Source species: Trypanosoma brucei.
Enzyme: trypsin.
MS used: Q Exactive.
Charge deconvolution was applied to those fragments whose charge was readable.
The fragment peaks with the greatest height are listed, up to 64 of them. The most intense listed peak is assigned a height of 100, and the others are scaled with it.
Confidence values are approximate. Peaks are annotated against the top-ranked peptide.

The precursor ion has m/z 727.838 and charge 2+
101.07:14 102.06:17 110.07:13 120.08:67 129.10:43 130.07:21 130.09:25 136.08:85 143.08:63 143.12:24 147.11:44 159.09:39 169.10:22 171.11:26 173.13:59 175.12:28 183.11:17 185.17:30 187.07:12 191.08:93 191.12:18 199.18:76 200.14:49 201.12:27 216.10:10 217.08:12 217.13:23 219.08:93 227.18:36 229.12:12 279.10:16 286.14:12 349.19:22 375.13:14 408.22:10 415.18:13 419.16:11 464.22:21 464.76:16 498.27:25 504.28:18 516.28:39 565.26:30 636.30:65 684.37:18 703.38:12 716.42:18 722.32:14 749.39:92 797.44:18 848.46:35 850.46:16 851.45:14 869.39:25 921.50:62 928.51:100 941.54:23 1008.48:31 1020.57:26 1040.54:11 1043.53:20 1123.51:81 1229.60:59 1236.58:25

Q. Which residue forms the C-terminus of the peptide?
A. Lysine, K.

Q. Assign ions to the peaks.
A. y1-H2O at 129.10, y1-NH3 at 130.09, y1 at 147.11, a2 at 191.08, y2-H2O at 200.14, y2-NH3 at 201.12, b2 at 219.08, y3 at 349.19, internal DC[Carbamidomethyl]V at 375.13, internal ATDM at 419.16, y4 at 464.22, y5 at 565.26, y6 at 636.30, y7 at 749.39, y8 at 848.46, y9 at 1008.48, y10 at 1123.51, y11 at 1236.58

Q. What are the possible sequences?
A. SMIDC[Carbamidomethyl]VLATDMAK (prob. 99%)